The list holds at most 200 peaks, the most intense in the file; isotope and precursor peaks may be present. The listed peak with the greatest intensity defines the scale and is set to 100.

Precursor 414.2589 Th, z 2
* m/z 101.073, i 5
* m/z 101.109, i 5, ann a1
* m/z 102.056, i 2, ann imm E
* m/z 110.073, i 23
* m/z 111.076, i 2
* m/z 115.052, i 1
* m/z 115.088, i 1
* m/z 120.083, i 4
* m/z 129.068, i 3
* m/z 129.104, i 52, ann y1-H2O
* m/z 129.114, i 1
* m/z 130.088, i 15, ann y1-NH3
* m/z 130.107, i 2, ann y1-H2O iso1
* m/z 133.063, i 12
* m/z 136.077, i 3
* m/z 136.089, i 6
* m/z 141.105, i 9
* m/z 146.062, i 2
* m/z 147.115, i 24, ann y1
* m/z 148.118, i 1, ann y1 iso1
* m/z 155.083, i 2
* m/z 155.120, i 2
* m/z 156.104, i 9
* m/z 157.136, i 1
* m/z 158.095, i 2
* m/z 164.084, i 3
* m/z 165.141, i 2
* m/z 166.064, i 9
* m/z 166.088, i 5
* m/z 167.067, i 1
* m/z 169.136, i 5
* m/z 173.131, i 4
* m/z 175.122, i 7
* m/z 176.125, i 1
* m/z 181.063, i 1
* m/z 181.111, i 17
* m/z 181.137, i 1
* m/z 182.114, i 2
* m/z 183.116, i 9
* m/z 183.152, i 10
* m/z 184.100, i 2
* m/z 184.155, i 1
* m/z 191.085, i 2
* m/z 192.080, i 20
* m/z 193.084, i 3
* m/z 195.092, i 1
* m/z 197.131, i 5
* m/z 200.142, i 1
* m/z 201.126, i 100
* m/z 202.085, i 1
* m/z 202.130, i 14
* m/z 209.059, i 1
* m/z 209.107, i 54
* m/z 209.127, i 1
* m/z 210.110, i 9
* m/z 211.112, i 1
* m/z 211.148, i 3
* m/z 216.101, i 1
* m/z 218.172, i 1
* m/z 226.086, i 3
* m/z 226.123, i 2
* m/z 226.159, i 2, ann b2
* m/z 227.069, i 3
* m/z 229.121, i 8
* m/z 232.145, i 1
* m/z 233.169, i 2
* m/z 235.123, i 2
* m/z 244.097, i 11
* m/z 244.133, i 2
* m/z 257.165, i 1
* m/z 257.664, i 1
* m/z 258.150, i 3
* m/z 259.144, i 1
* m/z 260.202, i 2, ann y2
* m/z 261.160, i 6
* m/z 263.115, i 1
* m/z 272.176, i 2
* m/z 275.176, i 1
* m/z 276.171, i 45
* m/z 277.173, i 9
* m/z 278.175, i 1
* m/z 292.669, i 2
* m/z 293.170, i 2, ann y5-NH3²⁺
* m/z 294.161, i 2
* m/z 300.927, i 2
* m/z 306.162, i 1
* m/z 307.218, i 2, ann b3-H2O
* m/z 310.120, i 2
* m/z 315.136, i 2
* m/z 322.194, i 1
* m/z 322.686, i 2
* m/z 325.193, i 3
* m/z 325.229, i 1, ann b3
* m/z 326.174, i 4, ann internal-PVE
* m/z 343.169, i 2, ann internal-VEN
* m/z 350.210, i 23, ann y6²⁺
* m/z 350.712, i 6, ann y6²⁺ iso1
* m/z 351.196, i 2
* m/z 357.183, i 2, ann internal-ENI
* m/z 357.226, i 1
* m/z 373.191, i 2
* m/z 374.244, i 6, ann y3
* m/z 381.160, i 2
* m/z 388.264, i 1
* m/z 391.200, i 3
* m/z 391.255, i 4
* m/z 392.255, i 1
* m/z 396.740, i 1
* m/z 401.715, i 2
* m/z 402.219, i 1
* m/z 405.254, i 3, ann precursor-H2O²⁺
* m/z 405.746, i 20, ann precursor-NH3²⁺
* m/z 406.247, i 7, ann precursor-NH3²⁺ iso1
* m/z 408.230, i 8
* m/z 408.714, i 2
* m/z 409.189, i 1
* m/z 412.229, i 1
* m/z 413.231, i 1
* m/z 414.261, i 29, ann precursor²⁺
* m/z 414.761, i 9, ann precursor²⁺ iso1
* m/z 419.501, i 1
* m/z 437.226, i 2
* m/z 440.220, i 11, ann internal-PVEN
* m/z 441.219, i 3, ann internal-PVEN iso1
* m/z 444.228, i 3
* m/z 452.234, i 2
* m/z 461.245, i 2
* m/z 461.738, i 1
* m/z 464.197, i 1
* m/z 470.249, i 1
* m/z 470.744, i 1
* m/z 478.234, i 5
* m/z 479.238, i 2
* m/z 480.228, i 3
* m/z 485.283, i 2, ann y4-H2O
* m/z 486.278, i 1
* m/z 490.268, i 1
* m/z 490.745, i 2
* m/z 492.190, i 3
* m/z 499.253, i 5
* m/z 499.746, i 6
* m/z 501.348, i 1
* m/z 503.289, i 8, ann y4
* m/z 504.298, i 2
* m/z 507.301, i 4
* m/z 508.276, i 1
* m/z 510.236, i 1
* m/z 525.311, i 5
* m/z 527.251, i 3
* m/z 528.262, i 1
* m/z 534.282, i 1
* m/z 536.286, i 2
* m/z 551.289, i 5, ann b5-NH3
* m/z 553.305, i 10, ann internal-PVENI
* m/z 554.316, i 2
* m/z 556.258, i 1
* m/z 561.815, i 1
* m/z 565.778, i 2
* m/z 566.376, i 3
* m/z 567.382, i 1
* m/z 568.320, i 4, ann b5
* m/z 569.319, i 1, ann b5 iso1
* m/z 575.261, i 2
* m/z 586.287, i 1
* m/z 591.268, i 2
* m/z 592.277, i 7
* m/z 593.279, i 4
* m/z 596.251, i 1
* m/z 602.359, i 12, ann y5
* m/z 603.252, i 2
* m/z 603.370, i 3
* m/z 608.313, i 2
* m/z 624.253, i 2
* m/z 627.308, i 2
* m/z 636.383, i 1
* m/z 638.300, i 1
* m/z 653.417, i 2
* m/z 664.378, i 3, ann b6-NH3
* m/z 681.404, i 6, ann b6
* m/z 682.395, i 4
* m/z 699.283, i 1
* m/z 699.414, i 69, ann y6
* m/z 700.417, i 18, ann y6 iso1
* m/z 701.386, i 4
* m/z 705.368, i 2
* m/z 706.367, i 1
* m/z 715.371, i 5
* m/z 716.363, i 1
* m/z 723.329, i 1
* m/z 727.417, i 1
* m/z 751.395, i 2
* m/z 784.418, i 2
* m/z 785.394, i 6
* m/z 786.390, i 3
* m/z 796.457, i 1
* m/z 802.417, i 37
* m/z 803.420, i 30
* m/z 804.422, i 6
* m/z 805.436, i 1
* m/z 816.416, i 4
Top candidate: KPVENIK, probability 99%
Elemental formula: C37H66N10O11 | Monoisotopic mass: 826.4913 Da | Cleavages seen: 6 of 6 | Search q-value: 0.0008 | Taxon: Brochothrix thermosphacta | Precursor neutral mass: 826.503 Da | Cleavage: one end was not made by the enzyme

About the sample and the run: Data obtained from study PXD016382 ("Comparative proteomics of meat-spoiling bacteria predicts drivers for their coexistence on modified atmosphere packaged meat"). Sample details: material: bacterial cells; medium: meat simulation medium; time: exponential growth phase. The peptides result from digestion with trypsin. Spectra were acquired by HCD fragmentation; the instrument was Q Exactive HF-X.